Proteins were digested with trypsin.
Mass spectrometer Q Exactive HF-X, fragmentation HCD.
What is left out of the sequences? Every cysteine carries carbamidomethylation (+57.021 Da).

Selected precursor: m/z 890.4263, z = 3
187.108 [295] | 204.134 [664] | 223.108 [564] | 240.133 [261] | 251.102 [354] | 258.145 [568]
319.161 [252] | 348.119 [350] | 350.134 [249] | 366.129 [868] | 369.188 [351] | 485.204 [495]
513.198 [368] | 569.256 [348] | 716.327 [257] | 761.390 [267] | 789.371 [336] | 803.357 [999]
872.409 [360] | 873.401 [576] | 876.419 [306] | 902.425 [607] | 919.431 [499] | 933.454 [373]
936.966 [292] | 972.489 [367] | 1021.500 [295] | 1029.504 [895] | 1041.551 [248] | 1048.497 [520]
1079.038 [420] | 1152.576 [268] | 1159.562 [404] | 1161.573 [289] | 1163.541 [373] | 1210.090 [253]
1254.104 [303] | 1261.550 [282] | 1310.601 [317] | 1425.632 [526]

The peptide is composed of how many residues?
Length: 23 residues.

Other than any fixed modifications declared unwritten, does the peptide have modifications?
Nope.

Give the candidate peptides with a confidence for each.
YSDFVNAVEKDEIEKVSFSYDGK
Match probability: 99%

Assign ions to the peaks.
m/z 204.134: y2
m/z 319.161: y3
m/z 569.256: y5
m/z 716.327: y6
m/z 803.357: y7
m/z 902.425: y8
m/z 1159.562: y10
m/z 936.966: y16 2+
m/z 972.489: y17 2+
m/z 1029.504: y18 2+
m/z 1079.038: y19 2+
m/z 1152.576: y20 2+
m/z 1210.090: y21 2+
m/z 251.102: b2
m/z 366.129: b3
m/z 513.198: b4
m/z 187.108: y2-NH3
m/z 348.119: b3-H2O
m/z 223.108: a2
m/z 485.204: a4
m/z 240.133: int EK-H2O
m/z 258.145: int EK
m/z 350.134: int SDF

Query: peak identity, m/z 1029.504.
m/z 1029.504 is labelled y18 2+, which refers to the last 18 residues (NAVEKDEIEKVSFSYDGK), charge 2+.